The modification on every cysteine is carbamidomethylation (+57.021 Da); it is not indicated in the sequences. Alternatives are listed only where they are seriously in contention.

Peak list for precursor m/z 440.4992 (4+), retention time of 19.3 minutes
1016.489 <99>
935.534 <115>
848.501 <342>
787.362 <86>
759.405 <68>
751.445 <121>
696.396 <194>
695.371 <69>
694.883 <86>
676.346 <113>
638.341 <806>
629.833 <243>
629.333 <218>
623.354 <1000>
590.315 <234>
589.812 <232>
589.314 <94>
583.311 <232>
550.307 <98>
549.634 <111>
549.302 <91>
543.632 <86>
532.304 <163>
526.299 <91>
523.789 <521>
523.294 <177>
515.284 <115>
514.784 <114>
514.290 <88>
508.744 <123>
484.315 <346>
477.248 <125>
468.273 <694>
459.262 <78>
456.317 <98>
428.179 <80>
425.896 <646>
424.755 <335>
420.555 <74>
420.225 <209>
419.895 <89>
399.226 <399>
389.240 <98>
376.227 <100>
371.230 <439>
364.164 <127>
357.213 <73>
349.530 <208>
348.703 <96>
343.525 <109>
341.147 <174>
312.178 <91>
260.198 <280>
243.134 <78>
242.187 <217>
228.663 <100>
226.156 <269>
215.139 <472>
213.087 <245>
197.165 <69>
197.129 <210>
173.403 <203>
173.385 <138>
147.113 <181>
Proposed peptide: LKELPDQSPKPHEIK
Est. probability: 99%
Molecular formula: C79H131N21O24 | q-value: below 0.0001 | Protein's organism: Ferrimicrobium acidiphilum | Residues the ladder does not order: none
Peaks accounted for:
1016.489 <99> n/a
935.534 <115> y8
848.501 <342> y7
787.362 <86> n/a
759.405 <68> y13++
751.445 <121> y6
696.396 <194> b6
695.371 <69> n/a
694.883 <86> y12++
676.346 <113> n/a
638.341 <806> y11++
629.833 <243> y11-NH3++
629.333 <218> y11-H2O++
623.354 <1000> y5
590.315 <234> y10++ isotope
589.812 <232> y10++
589.314 <94> internal PKPHE
583.311 <232> n/a
550.307 <98> n/a
549.634 <111> y14+++ isotope
549.302 <91> y14+++
543.632 <86> n/a
532.304 <163> y9++
526.299 <91> y4
523.789 <521> y9-NH3++
523.294 <177> y9-H2O++
515.284 <115> n/a
514.784 <114> n/a
514.290 <88> n/a
508.744 <123> n/a
484.315 <346> b4
477.248 <125> internal PHEI
468.273 <694> y8++
459.262 <78> y8-H2O++
456.317 <98> a4
428.179 <80> internal PDQS
425.896 <646> y11+++
424.755 <335> y7++
420.555 <74> n/a
420.225 <209> n/a
419.895 <89> n/a
399.226 <399> n/a
389.240 <98> y3
376.227 <100> y6++
371.230 <439> b3
364.164 <127> internal PHE
357.213 <73> n/a
349.530 <208> n/a
348.703 <96> b6++
343.525 <109> n/a
341.147 <174> internal PDQ
312.178 <91> y5++
260.198 <280> y2
243.134 <78> internal EL
242.187 <217> b2
228.663 <100> n/a
226.156 <269> internal PK
215.139 <472> internal EL-CO
213.087 <245> internal PD
197.165 <69> n/a
197.129 <210> n/a
173.403 <203> n/a
173.385 <138> n/a
147.113 <181> y1

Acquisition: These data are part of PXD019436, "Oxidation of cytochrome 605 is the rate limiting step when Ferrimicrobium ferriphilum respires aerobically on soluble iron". The sample originates from Ferrimicrobium acidiphilum DSM 19497. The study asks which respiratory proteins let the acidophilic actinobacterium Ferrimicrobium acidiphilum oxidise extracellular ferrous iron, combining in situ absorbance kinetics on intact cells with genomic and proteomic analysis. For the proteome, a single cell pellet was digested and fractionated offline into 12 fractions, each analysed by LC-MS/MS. Conditions of this sample: run type: fraction series; strain: DSM 19497; material: cells; fraction: basic reverse phase fraction 06. Cleavage enzyme: trypsin. How were the spectra acquired? On Orbitrap Fusion, using HCD.